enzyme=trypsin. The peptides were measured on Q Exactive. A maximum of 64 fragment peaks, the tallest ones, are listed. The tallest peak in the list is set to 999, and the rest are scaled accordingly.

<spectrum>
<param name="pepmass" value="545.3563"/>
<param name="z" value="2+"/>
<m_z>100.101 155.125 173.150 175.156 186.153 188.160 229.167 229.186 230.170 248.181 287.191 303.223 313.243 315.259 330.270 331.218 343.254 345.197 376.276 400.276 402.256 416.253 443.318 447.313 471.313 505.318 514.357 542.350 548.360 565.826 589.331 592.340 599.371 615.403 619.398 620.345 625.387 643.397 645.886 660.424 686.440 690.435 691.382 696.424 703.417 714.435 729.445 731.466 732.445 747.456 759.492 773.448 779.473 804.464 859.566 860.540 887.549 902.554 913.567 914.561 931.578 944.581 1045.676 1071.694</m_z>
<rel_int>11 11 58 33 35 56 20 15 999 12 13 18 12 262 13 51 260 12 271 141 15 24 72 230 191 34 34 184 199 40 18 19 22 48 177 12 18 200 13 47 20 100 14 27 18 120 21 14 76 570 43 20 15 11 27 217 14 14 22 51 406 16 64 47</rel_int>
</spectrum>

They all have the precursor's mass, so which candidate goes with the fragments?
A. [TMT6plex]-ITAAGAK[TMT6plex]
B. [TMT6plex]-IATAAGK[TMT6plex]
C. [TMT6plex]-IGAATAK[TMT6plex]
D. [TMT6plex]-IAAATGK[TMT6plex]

C.

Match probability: 99%
What each peak is:
- intact tag, 230.170
- a1, 315.259
- b1, 343.254
- y1, 376.276
- b2, 400.276
- a3, 443.318
- y2, 447.313
- b3, 471.313
- a4, 514.357
- b4, 542.350
- y3, 548.360
- a5, 615.403
- y4, 619.398
- b5-H2O, 625.387
- b5, 643.397
- a6, 686.440
- y5, 690.435
- b6-H2O, 696.424
- b6, 714.435
- y6-H2O, 729.445
- y6, 747.456